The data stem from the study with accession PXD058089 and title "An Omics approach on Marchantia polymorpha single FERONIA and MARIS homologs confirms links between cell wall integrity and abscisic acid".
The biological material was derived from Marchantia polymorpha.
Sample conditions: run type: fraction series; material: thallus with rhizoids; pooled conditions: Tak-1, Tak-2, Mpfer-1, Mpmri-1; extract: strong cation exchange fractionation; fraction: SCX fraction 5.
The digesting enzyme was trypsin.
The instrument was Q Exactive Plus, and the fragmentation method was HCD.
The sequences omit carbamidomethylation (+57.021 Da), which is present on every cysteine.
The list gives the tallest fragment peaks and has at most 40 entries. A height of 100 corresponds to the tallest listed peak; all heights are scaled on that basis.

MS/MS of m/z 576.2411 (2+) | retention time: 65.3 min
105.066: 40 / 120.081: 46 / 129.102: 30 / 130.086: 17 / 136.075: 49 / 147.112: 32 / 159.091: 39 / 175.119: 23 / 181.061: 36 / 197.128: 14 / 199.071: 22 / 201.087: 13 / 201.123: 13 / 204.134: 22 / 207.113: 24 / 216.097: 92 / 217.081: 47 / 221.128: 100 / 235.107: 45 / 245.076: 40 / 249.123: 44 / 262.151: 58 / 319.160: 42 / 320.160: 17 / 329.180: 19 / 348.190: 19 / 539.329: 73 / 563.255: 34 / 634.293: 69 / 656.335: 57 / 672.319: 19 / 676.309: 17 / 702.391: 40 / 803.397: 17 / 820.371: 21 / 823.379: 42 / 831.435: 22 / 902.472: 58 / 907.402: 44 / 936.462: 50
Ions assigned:
175.119	y1+ +R
262.151	y2+ +S
563.255	y4+ +WD
634.293	y5+ +A
820.371	y6+ +W
907.402	y7+ +S
245.076	b2+ +DE
217.081	a2+
159.091	W immonium
Peptide call: DESWAWDSR
Match probability: 99%
Modifications: none; Theoretical neutral mass: 1150.4680 Da; Share of listed intensity explained: 25%; Bond coverage: 6 of 8; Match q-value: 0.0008; Protein match: Ribonuclease (AXG93_1027s1120, A0A176W327); Protein positions: 52-60